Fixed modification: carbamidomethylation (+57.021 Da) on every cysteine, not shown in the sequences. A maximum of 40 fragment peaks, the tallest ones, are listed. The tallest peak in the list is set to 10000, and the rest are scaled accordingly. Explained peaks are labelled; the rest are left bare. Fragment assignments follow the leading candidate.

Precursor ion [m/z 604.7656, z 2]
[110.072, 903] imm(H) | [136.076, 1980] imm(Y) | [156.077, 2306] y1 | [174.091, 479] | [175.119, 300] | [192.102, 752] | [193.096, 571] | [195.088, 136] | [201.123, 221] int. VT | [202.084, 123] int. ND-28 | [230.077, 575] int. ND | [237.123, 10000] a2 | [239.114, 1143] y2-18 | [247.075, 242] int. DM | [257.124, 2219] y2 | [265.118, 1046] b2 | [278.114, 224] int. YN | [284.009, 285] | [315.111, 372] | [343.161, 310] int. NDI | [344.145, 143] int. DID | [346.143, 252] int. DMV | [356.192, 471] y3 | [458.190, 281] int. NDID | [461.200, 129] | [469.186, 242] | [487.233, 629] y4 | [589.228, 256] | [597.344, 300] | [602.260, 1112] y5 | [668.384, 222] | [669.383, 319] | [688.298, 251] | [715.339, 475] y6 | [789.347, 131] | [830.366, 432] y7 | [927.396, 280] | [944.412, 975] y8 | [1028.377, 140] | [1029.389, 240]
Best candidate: TYNDIDMVTH (confidence 99%)
Chemical formula: C51H77N13O19S
Theoretical neutral mass: 1207.5179 Da
Share of listed intensity explained: 83%
Cleavages seen: 8 of 9
Source protein: Trafficking kinesin-binding protein 2 (TRAK2, O60296)
Taxon: Homo sapiens
Neutral mass: 1207.517 Da
Order taken from the database: T1-Y2

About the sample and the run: The sample was sourced from Homo sapiens. Fragmentation was done with HCD.